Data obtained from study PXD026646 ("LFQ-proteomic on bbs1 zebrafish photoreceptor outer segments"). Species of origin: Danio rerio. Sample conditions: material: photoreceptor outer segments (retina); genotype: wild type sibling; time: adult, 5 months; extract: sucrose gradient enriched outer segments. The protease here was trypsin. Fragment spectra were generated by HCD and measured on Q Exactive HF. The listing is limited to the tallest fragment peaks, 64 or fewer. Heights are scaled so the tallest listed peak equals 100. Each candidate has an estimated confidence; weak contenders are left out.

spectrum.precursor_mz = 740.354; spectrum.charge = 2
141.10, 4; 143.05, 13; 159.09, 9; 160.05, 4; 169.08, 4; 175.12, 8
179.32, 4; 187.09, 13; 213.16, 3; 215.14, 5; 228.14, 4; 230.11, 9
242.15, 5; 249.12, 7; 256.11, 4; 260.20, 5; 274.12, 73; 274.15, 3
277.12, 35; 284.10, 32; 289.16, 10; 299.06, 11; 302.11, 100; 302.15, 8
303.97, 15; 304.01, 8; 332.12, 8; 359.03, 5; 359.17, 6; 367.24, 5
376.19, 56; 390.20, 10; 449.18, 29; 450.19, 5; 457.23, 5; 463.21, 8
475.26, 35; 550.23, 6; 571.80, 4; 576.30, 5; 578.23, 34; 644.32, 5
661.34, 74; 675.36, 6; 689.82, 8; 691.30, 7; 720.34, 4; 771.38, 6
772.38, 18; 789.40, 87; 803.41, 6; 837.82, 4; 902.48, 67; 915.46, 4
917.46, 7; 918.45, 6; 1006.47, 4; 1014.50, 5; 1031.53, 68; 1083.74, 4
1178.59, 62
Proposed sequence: DWFEIQWVSNR
Estimated confidence: firm, 99%
Mods: none
Chemical formula: C69H94N18O19
Bonds covered: 9 of 10
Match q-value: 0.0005
Organism: Danio rerio
Neutral mass: 1478.693 Da
Order taken from the database: D1-W2
Explained peaks: {"175.12": "y1", "289.16": "y2", "376.19": "y3", "475.26": "y4", "661.34": "y5", "789.40": "y6", "902.48": "y7", "1031.53": "y8", "1178.59": "y9", "302.11": "b2", "449.18": "b3", "578.23": "b4", "691.30": "b5", "359.17": "y3-NH3", "644.32": "y5-NH3", "771.38": "y6-H2O", "772.38": "y6-NH3", "1014.50": "y8-NH3", "284.10": "b2-H2O", "274.12": "a2", "550.23": "a4", "242.15": "internal-IQ", "249.12": "internal-FE-CO", "277.12": "internal-FE", "390.20": "internal-FEI", "159.09": "Imm-W"}